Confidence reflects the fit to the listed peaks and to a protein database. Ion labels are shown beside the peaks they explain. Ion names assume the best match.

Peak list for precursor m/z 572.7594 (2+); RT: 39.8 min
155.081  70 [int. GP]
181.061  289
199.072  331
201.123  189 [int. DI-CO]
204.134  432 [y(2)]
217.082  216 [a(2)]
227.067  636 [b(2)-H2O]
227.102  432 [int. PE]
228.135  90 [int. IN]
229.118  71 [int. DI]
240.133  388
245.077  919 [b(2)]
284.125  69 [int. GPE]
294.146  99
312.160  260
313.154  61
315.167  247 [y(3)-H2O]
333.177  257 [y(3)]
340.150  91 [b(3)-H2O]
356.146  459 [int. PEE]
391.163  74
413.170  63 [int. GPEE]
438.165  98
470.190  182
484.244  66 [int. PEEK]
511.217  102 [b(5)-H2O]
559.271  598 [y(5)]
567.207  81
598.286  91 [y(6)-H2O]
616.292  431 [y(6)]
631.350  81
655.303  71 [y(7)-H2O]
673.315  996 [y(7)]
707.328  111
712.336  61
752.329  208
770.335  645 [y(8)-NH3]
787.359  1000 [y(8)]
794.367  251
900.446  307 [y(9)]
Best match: EDINGGPEEKG
Estimated confidence: confident
PTMs: none | Chemical formula: C46H73N13O21 | Precursor mass error: -0.1 ppm | Intensity explained: 77% | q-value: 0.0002 | Protein's organism: Bdellovibrio bacteriovorus | Precursor neutral mass: 1143.504 Da

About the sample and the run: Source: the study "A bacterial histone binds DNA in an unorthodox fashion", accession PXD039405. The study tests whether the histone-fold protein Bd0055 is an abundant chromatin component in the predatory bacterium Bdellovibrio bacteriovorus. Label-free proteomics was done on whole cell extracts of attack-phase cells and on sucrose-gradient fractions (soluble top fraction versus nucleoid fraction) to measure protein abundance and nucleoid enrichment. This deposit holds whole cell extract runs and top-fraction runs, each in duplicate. Proteins were subjected to digestion with trypsin. The experiment used HCD for fragmentation.